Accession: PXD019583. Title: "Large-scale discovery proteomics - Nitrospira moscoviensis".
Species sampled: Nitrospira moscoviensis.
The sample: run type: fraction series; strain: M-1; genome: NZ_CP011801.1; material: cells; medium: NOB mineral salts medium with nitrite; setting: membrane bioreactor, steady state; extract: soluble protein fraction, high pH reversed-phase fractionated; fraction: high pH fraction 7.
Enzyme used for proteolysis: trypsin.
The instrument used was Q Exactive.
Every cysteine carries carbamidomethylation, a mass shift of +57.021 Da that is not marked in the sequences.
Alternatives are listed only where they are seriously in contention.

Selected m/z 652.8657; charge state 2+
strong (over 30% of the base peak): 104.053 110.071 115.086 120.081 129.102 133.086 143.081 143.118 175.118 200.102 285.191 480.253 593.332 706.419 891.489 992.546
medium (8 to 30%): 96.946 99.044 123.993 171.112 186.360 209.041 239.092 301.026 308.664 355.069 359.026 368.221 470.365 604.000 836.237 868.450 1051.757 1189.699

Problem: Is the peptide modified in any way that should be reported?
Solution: No reportable modification.

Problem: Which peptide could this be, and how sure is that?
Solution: AAGLTGQLLAFSR
Confidence in the match: confident, 99%

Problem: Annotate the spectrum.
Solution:
ion	m/z
y1	175.118
y4	480.253
y5	593.332
y6	706.419
y8	891.489
y9	992.546
b2	143.081
b3	200.102
a2	115.086
internal-GL-CO	143.118
internal-GL	171.112
Imm-F	120.081

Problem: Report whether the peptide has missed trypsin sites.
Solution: No missed cleavages.